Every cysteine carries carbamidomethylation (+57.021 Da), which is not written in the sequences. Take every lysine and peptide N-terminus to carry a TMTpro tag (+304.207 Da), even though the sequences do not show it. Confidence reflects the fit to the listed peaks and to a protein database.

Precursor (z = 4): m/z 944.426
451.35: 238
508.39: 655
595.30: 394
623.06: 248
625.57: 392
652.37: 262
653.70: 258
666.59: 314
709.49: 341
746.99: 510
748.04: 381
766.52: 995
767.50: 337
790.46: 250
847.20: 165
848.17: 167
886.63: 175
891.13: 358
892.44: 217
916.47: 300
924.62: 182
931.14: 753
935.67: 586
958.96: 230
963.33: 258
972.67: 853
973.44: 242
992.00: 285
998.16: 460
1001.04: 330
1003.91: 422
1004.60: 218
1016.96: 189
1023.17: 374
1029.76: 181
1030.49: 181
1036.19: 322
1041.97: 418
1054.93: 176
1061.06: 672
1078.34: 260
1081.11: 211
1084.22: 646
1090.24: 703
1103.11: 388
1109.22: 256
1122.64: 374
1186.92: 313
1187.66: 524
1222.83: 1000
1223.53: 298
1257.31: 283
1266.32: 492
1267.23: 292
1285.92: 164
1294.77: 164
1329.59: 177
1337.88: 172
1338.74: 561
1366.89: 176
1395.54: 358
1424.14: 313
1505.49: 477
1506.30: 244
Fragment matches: 451.35: y1+ +K; 508.39: y2+ +G; 595.30: y3+ +S; 652.37: y4+ +G; 709.49: y5+ +G; 766.52: y6+ +G; 1187.66: y11+; 623.06: y12++ +G; 666.59: y13++ +S; 916.47: y19++; 998.16: y20++ +Y; 1041.97: y21++ +S; 625.57: b12++; 746.99: b15++ +GGE; 790.46: b16++ +S; 891.13: b19++ +GGS; 972.67: b20++ +Y; 1001.04: b21++ +G; 1029.76: b22++ +G; 1122.64: b24++ +GE; 1186.92: b25++ +E; 1222.83: b26++ +A; 1266.32: b27++ +S; 1294.77: b28++ +G; 1366.89: b30++ +SG; 1395.54: b31++ +G; 1505.49: b33++ +GY; 992.00: b21-H2O++; 1257.31: b27-H2O++; 767.50: y6+ 13C
Rank 1: GSGGSHGGGSGFGGESGGSYGGGEEASGSGGGYGGGSGK, 99%
Mods: only the fixed ones; Molecular formula: C141[13C]14H230N44[15N]4O62; Theoretical neutral mass: 3773.6671 Da; Share of listed intensity explained: 53%; Backbone bonds with an ion: 21 of 38; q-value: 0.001; From protein: Keratin, type I cytoskeletal 9 (KRT9, P35527); Residues: 581-619

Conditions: The sample originates from Homo sapiens. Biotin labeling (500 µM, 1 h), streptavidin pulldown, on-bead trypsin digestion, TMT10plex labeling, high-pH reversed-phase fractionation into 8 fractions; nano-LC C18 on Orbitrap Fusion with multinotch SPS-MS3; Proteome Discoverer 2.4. The sample: strain: HEK293A; material: cells; extract: streptavidin pulldown of biotinylated proteins; multiplexed conditions: Galphaq(Q209L)-TurboID, Galphaq(wild type)-TurboID, TurboID-CaaX control. The protein sample was treated with trypsin for digestion. How were the spectra acquired? On Orbitrap Fusion, using CID. Fragment masses are of low resolution, good to about 0.5 m/z.